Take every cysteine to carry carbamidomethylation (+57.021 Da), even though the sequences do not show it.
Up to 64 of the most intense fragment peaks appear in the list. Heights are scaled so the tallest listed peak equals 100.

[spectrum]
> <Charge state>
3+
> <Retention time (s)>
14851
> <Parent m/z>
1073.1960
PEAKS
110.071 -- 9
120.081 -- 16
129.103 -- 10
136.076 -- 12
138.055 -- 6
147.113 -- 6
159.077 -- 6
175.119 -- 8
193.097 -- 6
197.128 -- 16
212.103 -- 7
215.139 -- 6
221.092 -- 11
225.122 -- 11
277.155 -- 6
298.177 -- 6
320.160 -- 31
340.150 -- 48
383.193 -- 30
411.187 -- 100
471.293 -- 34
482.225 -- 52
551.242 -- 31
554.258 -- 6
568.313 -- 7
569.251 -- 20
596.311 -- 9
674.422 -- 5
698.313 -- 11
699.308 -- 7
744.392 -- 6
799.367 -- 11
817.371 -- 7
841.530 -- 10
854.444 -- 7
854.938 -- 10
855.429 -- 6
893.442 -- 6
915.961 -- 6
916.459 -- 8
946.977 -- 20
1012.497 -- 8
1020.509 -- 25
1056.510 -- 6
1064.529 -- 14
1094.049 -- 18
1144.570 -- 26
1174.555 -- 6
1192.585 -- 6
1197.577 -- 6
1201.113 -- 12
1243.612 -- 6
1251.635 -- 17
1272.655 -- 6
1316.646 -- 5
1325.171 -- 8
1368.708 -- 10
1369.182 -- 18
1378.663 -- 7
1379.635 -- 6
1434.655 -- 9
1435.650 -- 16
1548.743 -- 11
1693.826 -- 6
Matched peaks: y1 +K = 147.113; y4 +PNI = 471.293; y7 +KNK = 841.530; y14++ = 744.392; y16++ +GY = 854.444; y18++ +GQ = 946.977; y19++ +F = 1020.509; y20++ +F = 1094.049; y21++ +T = 1144.570; y22++ +L = 1201.113; y23++ +T = 1251.635; y24++ +F = 1325.171; b2 +(-17.03)-QI = 225.122; b3 +D = 340.150; b4 +A = 411.187; b5 +A = 482.225; b6 +S = 569.251; b8 +FT = 817.371; y1-H2O = 129.103; y22-NH3++ = 1192.585; y24-NH3++ = 1316.646; b6-H2O = 551.242; b7-H2O = 698.313; b8-H2O = 799.367; a2 = 197.128; a4 = 383.193; internal AS = 159.077; internal GY-CO = 193.097; internal PN = 212.103; internal TL = 215.139; internal GY = 221.092; immonium F = 120.081; immonium Y = 136.076; y16++ iso1 = 854.938
Candidates, best first:
  (-17.03)-QIDAASFTLTFFGQGYSQGTGTDKNKPNIK - 99%
Molecular formula: C144H217N37O47 | Monoisotopic mass: 3216.5728 Da | Error: -2.0 ppm | Intensity explained: 70% | Cleavages seen: 16 of 29 | Organism: Homo sapiens

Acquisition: The sample originates from Homo sapiens. Sample conditions: material: ejaculated spermatozoa. Enzyme used for proteolysis: trypsin. Fragmentation by HCD.